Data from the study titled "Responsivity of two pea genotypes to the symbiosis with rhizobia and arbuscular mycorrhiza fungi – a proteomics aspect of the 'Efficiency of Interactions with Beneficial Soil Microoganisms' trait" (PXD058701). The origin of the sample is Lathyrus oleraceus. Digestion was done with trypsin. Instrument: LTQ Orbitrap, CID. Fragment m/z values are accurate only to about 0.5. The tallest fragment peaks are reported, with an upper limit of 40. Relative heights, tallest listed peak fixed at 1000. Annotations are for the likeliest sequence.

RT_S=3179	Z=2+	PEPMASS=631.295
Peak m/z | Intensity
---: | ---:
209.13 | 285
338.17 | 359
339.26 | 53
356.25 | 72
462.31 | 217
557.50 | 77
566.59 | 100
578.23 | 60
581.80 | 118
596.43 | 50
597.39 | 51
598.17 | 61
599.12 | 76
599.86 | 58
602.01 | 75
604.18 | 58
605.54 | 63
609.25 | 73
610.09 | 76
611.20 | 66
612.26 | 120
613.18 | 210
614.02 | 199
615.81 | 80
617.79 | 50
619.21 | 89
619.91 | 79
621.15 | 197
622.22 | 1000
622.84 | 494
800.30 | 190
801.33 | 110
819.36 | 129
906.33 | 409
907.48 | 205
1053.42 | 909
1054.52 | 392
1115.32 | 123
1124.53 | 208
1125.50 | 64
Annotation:
m/z 622.22: precursor-H2O++
m/z 1053.42: y10
m/z 906.33: y9
m/z 1054.52: y10 13C
m/z 338.17: b3-H2O
m/z 209.13: b2
m/z 462.31: y4
m/z 1124.53: y11
m/z 907.48: y9 13C
m/z 800.30: b8
m/z 819.36: y8
m/z 1115.32: b11
m/z 801.33: b8 13C
m/z 356.25: b3
m/z 1125.50: y11 13C
Peptide: HAFSGGQDSVEK - 99%
PTMs: none
Theoretical neutral mass: 1260.5735 Da
Matched intensity: 64%
Backbone bonds with an ion: 6 of 11